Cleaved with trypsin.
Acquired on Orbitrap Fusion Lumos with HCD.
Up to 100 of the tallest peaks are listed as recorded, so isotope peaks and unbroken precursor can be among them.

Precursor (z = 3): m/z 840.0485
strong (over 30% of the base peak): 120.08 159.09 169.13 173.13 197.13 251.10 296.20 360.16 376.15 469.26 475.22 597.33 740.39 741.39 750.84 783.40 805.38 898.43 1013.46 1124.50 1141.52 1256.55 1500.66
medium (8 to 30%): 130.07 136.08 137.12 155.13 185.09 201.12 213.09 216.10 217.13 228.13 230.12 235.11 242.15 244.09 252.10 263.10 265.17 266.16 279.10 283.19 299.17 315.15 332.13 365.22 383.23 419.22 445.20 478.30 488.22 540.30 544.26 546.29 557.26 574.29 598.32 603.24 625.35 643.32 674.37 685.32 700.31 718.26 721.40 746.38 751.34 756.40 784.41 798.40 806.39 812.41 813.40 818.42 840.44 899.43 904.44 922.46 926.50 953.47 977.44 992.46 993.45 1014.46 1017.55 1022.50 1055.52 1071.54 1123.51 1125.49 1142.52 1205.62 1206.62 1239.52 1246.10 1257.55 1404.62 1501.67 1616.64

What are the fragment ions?
ion	m/z
y1	155.13
y2	283.19
y3	469.26
y4	540.30
y5	597.33
y6	783.40
y7	898.43
y8	1013.46
y9	1141.52
y10	1256.55
y12	1500.66
y12 2+	750.84
b2	279.10
b3	376.15
b4	475.22
b5	574.29
y1-H2O	137.12
y2-H2O	265.17
y2-NH3	266.16
y9-H2O	1123.51
y9-NH3	1124.50
y10-NH3	1239.52
b6-H2O	643.32
b7-H2O	756.40
a2	251.10
a5	546.29
int(PV-CO)	169.13
int(SI-CO)	173.13
int(DP-CO)	185.09
int(PV)	197.13
int(SI)	201.12
int(DP)	213.09
int(DQ-CO)	216.10
int(FD-CO)	235.11
int(DQ)	244.09
int(FD)	263.10
int(PVV)	296.20
int(WQ)	315.15
int(DPF)	360.16
int(PVVS)	383.23
int(SIED)	445.20
int(PFDQ)	488.22
int(PFDQD)	603.24
int(PVVSIE)	625.35
Imm-F	120.08
Imm-Y	136.08
Imm-W	159.09
a2 isotope	252.10
y12 2+ isotope	751.34
y6 isotope	784.41
y7 isotope	899.43
y8 isotope	1014.46
y9-NH3 isotope	1125.49
y9 isotope	1142.52
y10 isotope	1257.55
y12 isotope	1501.67

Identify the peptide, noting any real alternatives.
DYPVVSIEDPFDQDDWGAWQK(+8.01), probability 0.99

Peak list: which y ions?
y1, y2, y3, y4, y5, y6, y7, y8, y9, y10 and y12.

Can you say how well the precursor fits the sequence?
Error +0.8 ppm vs. calculated m/z 840.0478.